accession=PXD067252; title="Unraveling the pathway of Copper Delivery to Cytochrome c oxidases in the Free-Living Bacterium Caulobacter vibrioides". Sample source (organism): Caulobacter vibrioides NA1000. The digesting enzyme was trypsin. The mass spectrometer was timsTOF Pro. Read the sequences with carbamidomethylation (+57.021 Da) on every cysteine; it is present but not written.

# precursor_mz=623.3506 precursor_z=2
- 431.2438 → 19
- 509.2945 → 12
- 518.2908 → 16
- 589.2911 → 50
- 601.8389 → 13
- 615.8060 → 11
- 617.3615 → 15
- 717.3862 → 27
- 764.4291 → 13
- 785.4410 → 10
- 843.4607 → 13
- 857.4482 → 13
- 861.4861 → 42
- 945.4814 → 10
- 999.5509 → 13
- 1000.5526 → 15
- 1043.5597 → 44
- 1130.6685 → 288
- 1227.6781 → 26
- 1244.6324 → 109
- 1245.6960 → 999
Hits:
#1 DIRPFVETLR: very high, 99%
Elemental formula: C56H92N16O16
Monoisotopic mass: 1244.6877 Da
Matched intensity: 82%
Bond coverage: 7 of 9
Protein: Glycosyltransferase family 99 protein WbsX (CCNA_00669, A0A0H3C4C1)
Protein positions: 653-662
Taxon: Caulobacter vibrioides
Measured neutral mass: 1244.687 Da
Residues whose order the peaks leave open: T8-R10
Marked peaks: 518.29 y4+; 617.36 y5+; 764.43 y6+; 861.49 y7+; 431.24 y7++; 509.29 y8++; 1130.67 y9+; 857.45 b7+; 843.46 y7-H2O+; 1000.55 y8-NH3+; 1245.70 precursor+